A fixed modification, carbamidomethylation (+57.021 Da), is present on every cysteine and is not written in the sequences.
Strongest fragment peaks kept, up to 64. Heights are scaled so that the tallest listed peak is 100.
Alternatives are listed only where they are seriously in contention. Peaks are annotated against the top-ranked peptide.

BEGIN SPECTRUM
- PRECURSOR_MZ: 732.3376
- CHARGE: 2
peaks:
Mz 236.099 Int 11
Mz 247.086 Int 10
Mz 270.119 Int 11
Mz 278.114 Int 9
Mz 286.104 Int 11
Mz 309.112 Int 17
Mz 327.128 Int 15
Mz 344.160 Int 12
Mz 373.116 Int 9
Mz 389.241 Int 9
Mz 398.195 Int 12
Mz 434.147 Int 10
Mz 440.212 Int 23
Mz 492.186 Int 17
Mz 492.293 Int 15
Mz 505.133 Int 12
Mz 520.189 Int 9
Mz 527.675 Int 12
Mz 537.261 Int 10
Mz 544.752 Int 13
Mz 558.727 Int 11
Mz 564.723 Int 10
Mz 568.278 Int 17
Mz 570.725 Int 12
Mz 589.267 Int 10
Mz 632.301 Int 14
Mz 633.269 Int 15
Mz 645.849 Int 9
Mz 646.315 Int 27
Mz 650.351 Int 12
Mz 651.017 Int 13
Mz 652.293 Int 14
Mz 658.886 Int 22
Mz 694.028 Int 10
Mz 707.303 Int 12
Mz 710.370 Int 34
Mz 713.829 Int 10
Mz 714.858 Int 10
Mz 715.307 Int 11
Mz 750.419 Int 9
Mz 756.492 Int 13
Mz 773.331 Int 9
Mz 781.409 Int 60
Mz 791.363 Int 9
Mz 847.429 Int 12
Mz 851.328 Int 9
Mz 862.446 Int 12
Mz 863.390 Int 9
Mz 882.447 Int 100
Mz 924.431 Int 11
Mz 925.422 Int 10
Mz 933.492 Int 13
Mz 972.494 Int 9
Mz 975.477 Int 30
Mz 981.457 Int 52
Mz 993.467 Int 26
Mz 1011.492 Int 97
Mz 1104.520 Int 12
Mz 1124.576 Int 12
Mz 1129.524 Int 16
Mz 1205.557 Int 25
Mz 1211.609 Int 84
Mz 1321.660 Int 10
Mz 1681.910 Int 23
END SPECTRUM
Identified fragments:
y3 +IEK: 389.241
y8: 924.431
y9 +G: 981.457
Candidates, best first: {"STFFGGSDEFIEK": "highly likely, 90%"}
Molecular formula: C67H94N14O23; Precursor error: -0.7 ppm; Source protein: Sorting nexin-11 (Snx11, Q91WL6); Location: 86-98; Species: Mus musculus; Residues whose order the peaks leave open: S1-F4, G6-F10, I11-K13

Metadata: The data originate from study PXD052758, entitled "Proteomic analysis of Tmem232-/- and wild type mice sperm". Biological source: Mus musculus. Peptides were produced with trypsin as the protease. Source instrument: timsTOF Pro. Multiply charged fragments may be listed at their singly charged m/z, since the data were charge-deconvoluted.